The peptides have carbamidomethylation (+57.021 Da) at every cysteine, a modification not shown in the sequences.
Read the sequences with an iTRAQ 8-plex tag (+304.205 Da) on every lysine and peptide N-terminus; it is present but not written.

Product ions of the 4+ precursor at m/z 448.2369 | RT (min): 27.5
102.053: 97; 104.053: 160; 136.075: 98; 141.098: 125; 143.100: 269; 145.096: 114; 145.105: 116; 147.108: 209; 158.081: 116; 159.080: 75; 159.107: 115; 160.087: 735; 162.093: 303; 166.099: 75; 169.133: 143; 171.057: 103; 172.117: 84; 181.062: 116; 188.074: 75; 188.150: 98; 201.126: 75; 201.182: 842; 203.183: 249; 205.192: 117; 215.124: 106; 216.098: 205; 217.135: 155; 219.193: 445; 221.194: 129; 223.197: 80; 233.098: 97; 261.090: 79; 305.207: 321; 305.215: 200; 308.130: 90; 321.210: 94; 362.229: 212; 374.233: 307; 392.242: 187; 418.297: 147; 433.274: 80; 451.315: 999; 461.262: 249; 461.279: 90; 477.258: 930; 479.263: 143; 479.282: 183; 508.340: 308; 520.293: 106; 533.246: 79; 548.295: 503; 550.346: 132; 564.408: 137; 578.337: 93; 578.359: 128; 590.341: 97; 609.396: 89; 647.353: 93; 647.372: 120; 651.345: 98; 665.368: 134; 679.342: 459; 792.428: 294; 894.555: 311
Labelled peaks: 451.32 = y1+, 508.34 = y2+, 609.40 = y3+, 362.23 = b1+, 477.26 = b2+, 548.30 = b3+, 679.34 = b4+, 792.43 = b5+, 520.29 = a3+, 651.35 = a4+, 104.05 = imm(M)
Call: GDAMIMEETGK, probability 0.99
PTMs: only the fixed ones
Chemical formula: C61[13C]14H128N18[15N]2O25S2
Theoretical neutral mass: 1788.9211 Da
Matched intensity: 31%
Bond coverage: 8 of 10
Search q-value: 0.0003
Protein: Proliferation-associated protein 2G4 (Pa2g4, P50580)
Position in protein: 52-62
Taxon: Mus musculus
Neutral mass: 1788.918 Da

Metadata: The sample analysed here came from Mus musculus. Conditions of this sample: material: cultured fibroblast cells; time: 24 h treatment; medium: DMEM with 10% fetal bovine serum; mixed in run: normal NIH-3T3 and Ras-transformed NIH-3T3 cells treated with vehicle (DMSO), geldanamycin, PU-H71 or pochoxime A. The protein sample was treated with trypsin for digestion. Spectrometer: TripleTOF 5600.